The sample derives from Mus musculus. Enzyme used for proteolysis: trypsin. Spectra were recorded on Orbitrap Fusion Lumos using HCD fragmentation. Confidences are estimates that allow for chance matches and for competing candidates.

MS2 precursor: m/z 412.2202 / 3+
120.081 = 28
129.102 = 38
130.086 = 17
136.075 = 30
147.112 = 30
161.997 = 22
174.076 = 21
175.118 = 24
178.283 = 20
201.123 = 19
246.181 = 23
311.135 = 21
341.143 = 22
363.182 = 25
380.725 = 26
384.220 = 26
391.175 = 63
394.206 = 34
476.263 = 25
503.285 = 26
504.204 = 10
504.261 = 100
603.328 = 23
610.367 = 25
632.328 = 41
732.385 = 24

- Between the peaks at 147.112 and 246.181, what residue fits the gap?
  For a gap of 99.069, the match is valine (V), with residue mass 99.068.

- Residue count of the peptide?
  Length: 11 residues.

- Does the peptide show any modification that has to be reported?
  Yes, modified as follows: oxidation on M2.

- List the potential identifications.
  RM[Oxidation]SLVEEGAVK
ID confidence: 0.99
Not ruled out: none in contention

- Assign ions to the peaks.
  [(129.102, "y1-H2O+"), (130.086, "y1-NH3+"), (147.112, "y1+"), (201.123, "int. SL"), (246.181, "y2+"), (363.182, "a3+"), (391.175, "b3+"), (476.263, "a4+"), (503.285, "y5+"), (504.261, "b4+"), (603.328, "b5+"), (632.328, "y6+"), (732.385, "b6+")]

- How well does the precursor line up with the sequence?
  Theoretical m/z = 412.2202, thus error = 0.0 ppm.

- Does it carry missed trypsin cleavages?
  1 missed, following R1.